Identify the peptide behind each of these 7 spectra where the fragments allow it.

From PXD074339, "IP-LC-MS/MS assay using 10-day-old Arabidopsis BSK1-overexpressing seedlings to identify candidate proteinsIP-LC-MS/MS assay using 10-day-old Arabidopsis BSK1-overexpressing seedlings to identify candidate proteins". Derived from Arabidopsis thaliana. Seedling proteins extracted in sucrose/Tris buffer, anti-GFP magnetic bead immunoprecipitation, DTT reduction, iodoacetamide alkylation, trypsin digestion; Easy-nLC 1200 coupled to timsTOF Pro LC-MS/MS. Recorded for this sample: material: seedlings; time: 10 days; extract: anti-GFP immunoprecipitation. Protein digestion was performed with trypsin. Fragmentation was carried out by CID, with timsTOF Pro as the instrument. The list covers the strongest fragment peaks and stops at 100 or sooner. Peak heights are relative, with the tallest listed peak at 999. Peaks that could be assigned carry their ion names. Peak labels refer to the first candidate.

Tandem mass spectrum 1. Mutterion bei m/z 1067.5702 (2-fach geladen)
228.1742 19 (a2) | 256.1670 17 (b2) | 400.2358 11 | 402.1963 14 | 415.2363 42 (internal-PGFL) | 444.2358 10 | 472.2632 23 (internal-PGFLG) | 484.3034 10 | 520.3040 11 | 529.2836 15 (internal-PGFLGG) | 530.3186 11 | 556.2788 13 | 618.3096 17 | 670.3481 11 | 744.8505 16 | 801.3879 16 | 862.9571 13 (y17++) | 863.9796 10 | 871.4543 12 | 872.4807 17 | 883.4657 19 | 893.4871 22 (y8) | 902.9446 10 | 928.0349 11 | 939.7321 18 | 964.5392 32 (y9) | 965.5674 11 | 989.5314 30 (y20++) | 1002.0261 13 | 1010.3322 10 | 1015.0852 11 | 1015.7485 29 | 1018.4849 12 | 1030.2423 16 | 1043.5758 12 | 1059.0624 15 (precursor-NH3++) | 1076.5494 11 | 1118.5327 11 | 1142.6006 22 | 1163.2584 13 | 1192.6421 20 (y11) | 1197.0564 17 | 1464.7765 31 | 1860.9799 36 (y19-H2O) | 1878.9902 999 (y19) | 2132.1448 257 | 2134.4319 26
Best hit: [Carbamidomethyl]-VVPGFLGGSADLASSNMTLLK
Chance of being right: 40%
Precursor neutral mass: 2133.126 Da

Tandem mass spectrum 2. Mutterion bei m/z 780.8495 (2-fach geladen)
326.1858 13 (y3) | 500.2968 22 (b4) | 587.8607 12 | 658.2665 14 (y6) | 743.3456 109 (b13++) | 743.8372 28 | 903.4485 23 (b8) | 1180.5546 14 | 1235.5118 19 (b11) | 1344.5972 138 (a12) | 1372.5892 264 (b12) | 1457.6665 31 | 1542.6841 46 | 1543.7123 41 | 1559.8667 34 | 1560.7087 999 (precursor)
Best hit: RTEITC[Carbamidomethyl]AAC[Carbamidomethyl]DGHLG
Chance of being right: 90%
Cleavages seen: 5 of 13; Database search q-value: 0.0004; Precursor neutral mass: 1559.684 Da

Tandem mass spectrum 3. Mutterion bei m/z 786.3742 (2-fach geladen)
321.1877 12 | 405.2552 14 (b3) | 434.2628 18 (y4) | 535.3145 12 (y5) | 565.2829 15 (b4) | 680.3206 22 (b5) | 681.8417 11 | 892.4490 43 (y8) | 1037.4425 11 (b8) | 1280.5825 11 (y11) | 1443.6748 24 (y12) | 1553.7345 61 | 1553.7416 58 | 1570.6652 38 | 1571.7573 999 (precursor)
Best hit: KYIC[Carbamidomethyl]DNQDTISSK
Chance of being right: 90%
Cleavages seen: 7 of 12; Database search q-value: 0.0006; Protein match: Albumin (ALB, P02769); Organism: Bos taurus; Precursor neutral mass: 1570.734 Da

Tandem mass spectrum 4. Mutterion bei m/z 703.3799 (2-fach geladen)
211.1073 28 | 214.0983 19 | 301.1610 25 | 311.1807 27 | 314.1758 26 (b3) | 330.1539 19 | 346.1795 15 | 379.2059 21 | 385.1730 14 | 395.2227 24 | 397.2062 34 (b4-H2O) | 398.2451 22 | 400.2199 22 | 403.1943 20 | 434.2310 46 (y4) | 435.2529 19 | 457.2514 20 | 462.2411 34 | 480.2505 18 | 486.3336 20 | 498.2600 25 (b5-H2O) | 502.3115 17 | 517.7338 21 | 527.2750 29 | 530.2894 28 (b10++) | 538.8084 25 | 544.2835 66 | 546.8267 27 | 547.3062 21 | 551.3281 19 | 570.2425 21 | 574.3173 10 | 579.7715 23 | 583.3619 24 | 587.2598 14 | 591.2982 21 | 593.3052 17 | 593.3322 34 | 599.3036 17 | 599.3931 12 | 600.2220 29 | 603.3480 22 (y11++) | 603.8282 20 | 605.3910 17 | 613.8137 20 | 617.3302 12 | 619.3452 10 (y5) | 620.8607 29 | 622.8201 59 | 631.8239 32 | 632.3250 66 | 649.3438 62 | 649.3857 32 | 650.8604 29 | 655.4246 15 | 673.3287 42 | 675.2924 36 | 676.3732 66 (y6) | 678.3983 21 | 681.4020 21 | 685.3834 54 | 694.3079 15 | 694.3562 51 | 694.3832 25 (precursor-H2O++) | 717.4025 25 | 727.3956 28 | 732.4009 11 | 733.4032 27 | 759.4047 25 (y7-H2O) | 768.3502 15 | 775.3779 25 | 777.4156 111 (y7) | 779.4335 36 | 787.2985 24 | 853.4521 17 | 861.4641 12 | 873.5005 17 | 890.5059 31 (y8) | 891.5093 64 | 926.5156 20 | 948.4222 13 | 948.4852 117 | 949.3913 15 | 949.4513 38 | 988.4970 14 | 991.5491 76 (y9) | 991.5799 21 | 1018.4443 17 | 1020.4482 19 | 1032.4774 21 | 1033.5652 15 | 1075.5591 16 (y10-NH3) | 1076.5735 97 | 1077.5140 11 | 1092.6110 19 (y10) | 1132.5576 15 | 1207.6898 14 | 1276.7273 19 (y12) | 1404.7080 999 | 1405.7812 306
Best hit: EAITTITGK[Carbamidomethyl]SEAK
Chance of being right: 40%
Precursor neutral mass: 1404.745 Da

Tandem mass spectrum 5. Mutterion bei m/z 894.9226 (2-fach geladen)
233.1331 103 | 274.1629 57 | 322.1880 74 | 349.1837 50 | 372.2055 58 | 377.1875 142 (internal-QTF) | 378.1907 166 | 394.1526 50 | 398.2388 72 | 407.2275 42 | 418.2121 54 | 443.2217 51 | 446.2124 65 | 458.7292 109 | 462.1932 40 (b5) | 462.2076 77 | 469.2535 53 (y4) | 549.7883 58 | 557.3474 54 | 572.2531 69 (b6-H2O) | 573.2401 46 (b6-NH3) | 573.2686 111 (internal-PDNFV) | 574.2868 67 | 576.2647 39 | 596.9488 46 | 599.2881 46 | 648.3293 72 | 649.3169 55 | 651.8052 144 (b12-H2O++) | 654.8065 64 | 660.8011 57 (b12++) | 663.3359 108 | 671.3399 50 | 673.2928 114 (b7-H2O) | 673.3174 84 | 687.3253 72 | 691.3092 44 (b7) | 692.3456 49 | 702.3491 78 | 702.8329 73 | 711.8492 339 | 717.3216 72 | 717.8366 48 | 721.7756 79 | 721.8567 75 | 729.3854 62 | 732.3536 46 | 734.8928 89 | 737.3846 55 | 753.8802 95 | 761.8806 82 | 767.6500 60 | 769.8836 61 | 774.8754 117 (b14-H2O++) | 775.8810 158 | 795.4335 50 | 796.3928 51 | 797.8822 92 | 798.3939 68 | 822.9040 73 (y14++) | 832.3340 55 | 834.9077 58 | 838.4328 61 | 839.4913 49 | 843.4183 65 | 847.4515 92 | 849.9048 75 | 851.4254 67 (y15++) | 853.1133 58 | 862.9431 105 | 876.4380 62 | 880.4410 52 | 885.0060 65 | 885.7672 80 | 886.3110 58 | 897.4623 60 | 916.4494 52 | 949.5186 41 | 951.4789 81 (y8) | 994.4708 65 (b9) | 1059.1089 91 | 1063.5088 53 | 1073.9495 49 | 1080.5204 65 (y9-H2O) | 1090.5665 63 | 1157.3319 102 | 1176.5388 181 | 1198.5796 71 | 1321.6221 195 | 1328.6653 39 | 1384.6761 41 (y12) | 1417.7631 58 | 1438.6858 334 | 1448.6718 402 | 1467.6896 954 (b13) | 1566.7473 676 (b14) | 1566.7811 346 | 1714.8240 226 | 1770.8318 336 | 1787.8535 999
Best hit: SGPYGQTFRPDNFVFG
Chance of being right: 99%
Cleavages seen: 10 of 15; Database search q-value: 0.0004; Precursor neutral mass: 1787.831 Da

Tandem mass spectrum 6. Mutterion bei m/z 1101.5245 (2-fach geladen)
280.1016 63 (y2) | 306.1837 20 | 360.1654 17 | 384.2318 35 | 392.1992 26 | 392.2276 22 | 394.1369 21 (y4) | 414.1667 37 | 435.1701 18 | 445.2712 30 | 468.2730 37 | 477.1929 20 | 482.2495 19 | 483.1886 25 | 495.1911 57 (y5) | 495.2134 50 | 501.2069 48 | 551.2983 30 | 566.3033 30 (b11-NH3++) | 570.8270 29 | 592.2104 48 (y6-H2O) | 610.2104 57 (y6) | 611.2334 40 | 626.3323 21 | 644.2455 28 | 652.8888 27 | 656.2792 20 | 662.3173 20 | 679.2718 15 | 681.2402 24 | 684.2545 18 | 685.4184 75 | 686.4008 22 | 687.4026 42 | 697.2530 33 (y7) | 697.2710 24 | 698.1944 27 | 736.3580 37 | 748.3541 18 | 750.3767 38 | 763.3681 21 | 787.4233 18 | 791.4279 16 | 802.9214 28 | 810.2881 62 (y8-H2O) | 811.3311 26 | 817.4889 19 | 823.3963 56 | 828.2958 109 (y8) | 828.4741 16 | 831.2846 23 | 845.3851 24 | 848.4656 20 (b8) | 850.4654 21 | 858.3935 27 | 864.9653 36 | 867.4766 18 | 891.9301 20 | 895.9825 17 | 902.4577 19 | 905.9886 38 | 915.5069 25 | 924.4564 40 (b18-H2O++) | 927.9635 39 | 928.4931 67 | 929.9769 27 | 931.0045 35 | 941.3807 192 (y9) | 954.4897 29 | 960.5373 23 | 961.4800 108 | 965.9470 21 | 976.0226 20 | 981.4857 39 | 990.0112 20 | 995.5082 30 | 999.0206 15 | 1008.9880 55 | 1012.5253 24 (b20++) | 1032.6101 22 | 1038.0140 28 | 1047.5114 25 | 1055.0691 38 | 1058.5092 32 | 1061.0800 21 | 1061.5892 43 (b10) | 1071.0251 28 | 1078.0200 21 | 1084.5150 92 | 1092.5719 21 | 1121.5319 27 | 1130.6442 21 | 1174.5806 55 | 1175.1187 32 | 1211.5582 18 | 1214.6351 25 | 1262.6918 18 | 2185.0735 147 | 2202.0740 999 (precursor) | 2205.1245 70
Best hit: STGKPTLYNVSLIMSDTGGTC[Carbamidomethyl]
Chance of being right: 90%
Cleavages seen: 10 of 20; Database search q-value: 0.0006; Precursor neutral mass: 2201.034 Da

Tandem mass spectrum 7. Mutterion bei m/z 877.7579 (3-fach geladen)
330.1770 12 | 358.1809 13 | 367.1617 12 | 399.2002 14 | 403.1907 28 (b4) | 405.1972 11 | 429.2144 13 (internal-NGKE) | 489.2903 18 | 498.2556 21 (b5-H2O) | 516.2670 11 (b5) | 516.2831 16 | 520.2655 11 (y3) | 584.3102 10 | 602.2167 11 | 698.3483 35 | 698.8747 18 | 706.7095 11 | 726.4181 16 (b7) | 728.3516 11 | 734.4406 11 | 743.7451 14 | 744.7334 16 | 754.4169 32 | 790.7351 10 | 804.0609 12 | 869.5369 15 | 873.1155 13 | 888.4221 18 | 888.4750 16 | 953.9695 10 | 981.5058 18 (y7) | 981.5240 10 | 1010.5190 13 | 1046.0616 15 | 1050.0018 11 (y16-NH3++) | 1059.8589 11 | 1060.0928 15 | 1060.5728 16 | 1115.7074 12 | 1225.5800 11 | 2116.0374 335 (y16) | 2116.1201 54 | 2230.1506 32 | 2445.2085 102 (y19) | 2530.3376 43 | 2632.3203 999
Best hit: SVSELPIMHQDWLNGKEFK[Carbamidomethyl]C[Carbamidomethyl]R
Chance of being right: 30%
Precursor neutral mass: 2630.252 Da